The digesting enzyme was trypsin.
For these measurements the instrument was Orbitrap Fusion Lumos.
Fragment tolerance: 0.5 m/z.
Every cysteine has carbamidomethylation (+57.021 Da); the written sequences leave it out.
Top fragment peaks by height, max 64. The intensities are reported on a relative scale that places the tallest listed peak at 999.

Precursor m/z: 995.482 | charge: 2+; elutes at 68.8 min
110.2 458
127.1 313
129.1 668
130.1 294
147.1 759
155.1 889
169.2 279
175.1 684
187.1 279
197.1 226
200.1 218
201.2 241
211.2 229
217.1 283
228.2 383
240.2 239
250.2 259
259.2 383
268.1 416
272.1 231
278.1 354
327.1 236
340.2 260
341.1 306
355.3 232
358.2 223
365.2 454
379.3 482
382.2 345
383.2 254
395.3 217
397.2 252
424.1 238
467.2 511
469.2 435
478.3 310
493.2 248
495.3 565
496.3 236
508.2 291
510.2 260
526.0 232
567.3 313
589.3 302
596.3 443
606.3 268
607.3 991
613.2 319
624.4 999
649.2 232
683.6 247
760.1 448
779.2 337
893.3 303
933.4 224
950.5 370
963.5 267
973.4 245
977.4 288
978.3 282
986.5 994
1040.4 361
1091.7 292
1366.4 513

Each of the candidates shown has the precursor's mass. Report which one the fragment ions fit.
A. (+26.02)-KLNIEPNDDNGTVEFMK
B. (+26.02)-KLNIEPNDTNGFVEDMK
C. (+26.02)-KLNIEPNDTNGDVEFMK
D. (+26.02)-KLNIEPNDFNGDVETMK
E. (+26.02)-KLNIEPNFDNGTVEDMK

Option D. Match counts for b and y ions: 11 for A, 12 for B, 12 for C, 17 for D and 12 for E.

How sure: strong, 85%
Labelled peaks: 127.1 [a1] | 129.1 [y1-H2O] | 147.1 [y1] | 155.1 [b1] | 240.2 [a2] | 250.2 [b2-H2O] | 268.1 [b2] | 278.1 [y2] | 365.2 [b3-NH3] | 379.3 [y3] | 382.2 [b3] | 478.3 [b4-NH3] | 495.3 [b4] | 496.3 [b4 13C] | 508.2 [y4] | 606.3 [b5-H2O] | 607.3 [y5] | 624.4 [b5] | 779.2 [y7] | 893.3 [y8] | 933.4 [b8-NH3] | 950.5 [b8] | 986.5 [precursor-H2O 2+] | 1040.4 [y9] | 1366.4 [y12]